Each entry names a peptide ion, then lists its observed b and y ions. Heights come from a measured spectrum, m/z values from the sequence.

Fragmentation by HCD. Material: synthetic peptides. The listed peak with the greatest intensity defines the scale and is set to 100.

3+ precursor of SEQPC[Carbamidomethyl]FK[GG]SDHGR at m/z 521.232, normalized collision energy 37
175.119 27 y1
185.103 4 y3^2
217.082 39 b2
232.140 25 y2
286.133 3 y5^2
345.140 6 b3
369.199 100 y3
407.202 9 y6^2
480.736 11 y7^2
484.226 15 y4
560.751 28 y8^2
571.258 66 y5
609.278 57 y9^2
813.396 31 y6
960.465 40 y7
1120.495 29 y8

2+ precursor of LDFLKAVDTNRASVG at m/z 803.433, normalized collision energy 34
229.118 28 b2
376.187 62 b3
489.271 8 b4
559.298 18 b10^2
603.321 5 y6
615.844 4 y12^2
617.366 3 b5
637.349 2 b11^2
688.403 13 b6
689.378 9 y13^2
704.369 35 y7
716.383 4 b13^2
746.891 4 y14^2
765.917 1 b14^2
787.471 4 b7
819.396 35 y8
902.498 2 b8
918.464 40 y9
989.501 100 y10
1117.596 45 y11
1230.680 8 y12
1377.749 2 y13

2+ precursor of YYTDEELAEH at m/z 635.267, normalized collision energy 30
156.077 38 y1
285.119 21 y2
327.134 40 b2
356.156 29 y3
428.182 5 b3
469.241 18 y4
553.735 3 y9^2
598.283 14 y5
727.326 16 y6
842.353 30 y7
943.400 100 y8
1106.464 16 y9

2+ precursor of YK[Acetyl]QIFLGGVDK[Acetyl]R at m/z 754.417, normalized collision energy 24
175.119 10 y1
334.176 17 b2
345.224 48 y2
460.251 10 y3
462.235 20 b3
559.320 7 y4
575.319 29 b4
616.341 19 y5
673.363 77 y6
722.387 22 b5
786.447 41 y7
835.471 19 b6
933.515 100 y8
1046.599 59 y9
1163.609 31 b10
1174.658 44 y10

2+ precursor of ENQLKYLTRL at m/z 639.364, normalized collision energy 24
244.093 11 b2
288.203 11 y2
372.151 42 b3
389.251 21 y3
485.235 26 b4
502.335 32 y4
517.821 26 y8^2
573.817 58 b9^2
574.843 58 y9^2
613.330 5 b5
665.398 100 y5
776.394 11 b6
793.493 63 y6
906.577 32 y7
1034.636 11 y8

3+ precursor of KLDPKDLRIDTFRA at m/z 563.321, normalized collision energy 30
242.186 3 b2
357.213 17 b3
494.272 7 y4
496.288 100 y8^2
553.801 3 y9^2
597.846 1 b10^2
617.849 1 y10^2
666.375 78 y11^2
697.388 14 b6
722.383 2 y6
723.889 23 y12^2
780.431 17 y13^2

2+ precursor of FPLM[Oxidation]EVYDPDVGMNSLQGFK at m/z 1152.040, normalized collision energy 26
147.113 5 y1
245.128 8 b2
294.181 5 y2
351.203 15 y3
358.213 8 b3
479.261 10 y4
505.248 8 b4
592.345 3 y5
634.291 13 b5
679.377 5 y6
733.359 26 b6
793.420 8 y7
896.422 13 b7
981.482 21 y9
1011.449 62 b8
1078.506 5 y19^2
1080.551 13 y10
1195.578 3 y11
1223.529 5 b10
1292.630 100 y12
1322.597 8 b11
1407.657 28 y13
1570.721 31 y14
1669.789 10 y15
1798.832 5 y16

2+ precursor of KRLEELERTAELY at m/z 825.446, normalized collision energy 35
182.081 51 y1
285.203 29 b2
295.165 26 y2
398.287 10 b3
449.753 5 b7^2
527.330 26 b4
527.804 28 b8^2
578.328 7 b9^2
613.846 6 b10^2
656.373 34 b5
678.367 100 b11^2
734.910 24 b12^2
752.394 36 y6
761.399 39 y12^2
769.457 11 b6
881.436 16 y7
898.499 30 b7
994.520 25 y8
1123.563 25 y9
1252.606 16 y10
1365.690 29 y11

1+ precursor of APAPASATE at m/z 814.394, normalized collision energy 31
169.097 27 b2
240.134 15 b3
337.187 19 b4
408.224 18 b5
495.256 14 b6
566.293 16 b7
575.267 100 y6
667.341 6 b8